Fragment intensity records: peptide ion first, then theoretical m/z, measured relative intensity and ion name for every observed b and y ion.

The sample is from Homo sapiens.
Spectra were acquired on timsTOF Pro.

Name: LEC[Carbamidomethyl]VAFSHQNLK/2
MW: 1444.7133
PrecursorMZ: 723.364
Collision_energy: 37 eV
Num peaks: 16
243.134 60 b2
374.240 94 y3
403.165 53 b3
502.233 54 b4
502.298 44 y4
573.270 56 b5
639.357 100 y5
720.339 25 b6
726.389 75 y6
873.458 57 y7
944.495 62 y8
1043.563 56 y9
1072.488 40 b9
1186.531 34 b10
1203.594 19 y10
1299.615 12 b11

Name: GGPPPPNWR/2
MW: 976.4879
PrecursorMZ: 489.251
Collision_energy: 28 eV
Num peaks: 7
406.208 35 b5
475.241 44 y3
572.294 54 y4
669.347 64 y5
766.399 100 y6
803.383 16 b8
863.452 39 y7

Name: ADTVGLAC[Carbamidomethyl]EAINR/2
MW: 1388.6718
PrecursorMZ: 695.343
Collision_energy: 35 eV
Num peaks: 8
387.187 83 b4
402.246 90 y3
557.293 68 b6
762.356 100 y6
833.393 72 y7
946.477 73 y8
1003.499 63 y9
1102.567 65 y10

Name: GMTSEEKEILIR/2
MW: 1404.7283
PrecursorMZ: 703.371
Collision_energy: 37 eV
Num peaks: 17
288.203 18 y2
290.117 28 b3
401.287 25 y3
506.192 27 b5
514.371 31 y4
635.234 22 b6
643.414 35 y5
763.329 33 b7
771.509 100 y6
892.372 8 b8
900.551 38 y7
1005.456 10 b9
1029.594 18 y8
1116.626 39 y9
1118.540 25 b10
1217.674 16 y10
1231.624 10 b11

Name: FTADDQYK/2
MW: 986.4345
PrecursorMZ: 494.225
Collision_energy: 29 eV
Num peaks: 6
310.176 26 y2
438.235 7 y3
553.262 22 y4
668.289 47 y5
739.326 100 y6
840.373 41 y7

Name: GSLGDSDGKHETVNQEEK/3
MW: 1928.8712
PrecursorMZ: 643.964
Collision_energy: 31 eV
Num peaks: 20
315.166 24 b4
430.193 12 b5
533.257 17 y4
557.262 39 y9++
621.310 26 y10++
642.297 22 b13++
647.299 25 y5
649.820 20 y11++
707.334 29 y12++
746.368 20 y6
750.850 12 y13++
763.348 5 b15++
808.363 20 y14++
827.869 12 b16++
836.874 100 y15++
847.416 12 y7
892.390 19 b17++
893.416 28 y16++
976.458 10 y8
1113.517 10 y9

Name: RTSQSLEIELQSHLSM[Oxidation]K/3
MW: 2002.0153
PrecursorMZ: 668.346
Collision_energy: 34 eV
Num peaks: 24
280.643 89 b5++
359.681 41 y6++
381.180 38 y3
401.706 46 b7++
423.711 50 y7++
494.264 47 y4
544.774 41 y9++
560.279 100 b5
579.312 14 b10++
631.323 24 y5
673.363 52 b6
718.355 40 y6
802.405 43 b7
846.414 43 y7
855.444 35 b15++
915.489 28 b8
923.964 11 y16++
959.498 31 y8
1044.532 11 b9
1088.541 28 y9
1157.616 37 b10
1285.675 10 b11
1330.667 19 y11
1372.707 40 b12

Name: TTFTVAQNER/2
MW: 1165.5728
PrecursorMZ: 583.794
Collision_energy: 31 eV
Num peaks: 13
304.162 6 y2
350.171 9 b3
418.204 9 y3
451.219 9 b4
546.263 39 y4
550.287 7 b5
617.300 99 y5
621.324 6 b6
716.369 78 y6
817.416 100 y7
964.485 42 y8
992.468 8 b9
1065.532 7 y9